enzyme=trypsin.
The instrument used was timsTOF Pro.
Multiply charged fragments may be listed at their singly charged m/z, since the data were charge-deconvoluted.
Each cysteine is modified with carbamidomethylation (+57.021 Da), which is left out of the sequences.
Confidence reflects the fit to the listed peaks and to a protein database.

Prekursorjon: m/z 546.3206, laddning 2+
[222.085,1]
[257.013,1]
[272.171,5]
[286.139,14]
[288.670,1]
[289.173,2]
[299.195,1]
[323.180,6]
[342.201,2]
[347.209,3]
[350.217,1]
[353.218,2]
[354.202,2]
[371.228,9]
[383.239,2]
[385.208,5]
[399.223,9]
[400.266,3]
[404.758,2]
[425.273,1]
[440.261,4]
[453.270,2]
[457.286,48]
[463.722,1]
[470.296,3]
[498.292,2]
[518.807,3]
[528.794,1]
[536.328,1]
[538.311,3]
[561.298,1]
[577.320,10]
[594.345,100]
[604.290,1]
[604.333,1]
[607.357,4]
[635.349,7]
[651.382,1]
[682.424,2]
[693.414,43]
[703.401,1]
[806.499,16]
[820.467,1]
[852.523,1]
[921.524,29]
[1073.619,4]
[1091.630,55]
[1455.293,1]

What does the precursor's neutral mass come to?
It comes to 1090.627 Da, via (m/z − 1.00728) × 2.

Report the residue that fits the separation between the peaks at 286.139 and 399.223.
A gap of 113.084 fits leucine or isoleucine (L/I), residue mass 113.084.

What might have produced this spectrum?
GLDLVHGKPR
Estimated confidence: confident, 99%

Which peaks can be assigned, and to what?
272.171: y2
286.139: b3
323.180: internal HGK
342.201: internal LDL
347.209: y6²⁺
350.217: internal LVH
371.228: a4
383.239: y3-NH3
399.223: b4
400.266: y3
440.261: y4-NH3
457.286: y4
470.296: a5
498.292: b5
577.320: y5-NH3
594.345: y5
607.357: a6
635.349: b6
693.414: y6
806.499: y7
820.467: b8
921.524: y8
1091.630: parent

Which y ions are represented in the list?
y2, y3, y4, y5, y6, y7 and y8.